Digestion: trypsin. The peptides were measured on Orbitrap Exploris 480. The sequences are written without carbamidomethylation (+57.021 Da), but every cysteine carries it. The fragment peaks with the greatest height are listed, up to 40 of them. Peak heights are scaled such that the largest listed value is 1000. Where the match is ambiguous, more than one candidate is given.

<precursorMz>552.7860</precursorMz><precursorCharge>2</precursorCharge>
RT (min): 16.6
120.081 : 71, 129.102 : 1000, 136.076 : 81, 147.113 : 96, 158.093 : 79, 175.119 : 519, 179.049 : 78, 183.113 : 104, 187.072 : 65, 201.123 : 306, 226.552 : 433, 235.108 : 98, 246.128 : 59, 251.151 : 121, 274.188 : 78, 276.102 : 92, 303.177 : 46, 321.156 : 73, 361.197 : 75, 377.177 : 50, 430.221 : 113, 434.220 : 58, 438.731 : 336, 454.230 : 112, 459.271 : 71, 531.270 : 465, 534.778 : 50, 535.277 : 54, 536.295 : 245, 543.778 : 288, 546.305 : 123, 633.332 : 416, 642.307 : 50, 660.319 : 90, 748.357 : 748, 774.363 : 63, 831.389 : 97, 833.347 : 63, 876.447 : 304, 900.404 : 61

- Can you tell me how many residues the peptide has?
  Length: 10 residues.

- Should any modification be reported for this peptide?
  No, none.

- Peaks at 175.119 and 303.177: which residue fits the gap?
  Observed 128.058, residue mass 128.059, matched to glutamine (Q).

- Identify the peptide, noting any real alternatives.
  KDLSSEAAQR (near certain, 99%)

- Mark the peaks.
  158.093 → y1-NH3
175.119 → y1
303.177 → y2
543.778 → parent-H2O++
642.307 → b6-H2O
660.319 → b6
748.357 → y7

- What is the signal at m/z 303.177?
  The signal at m/z 303.177 is annotated y2: the last 2 residues (QR), charge 1+.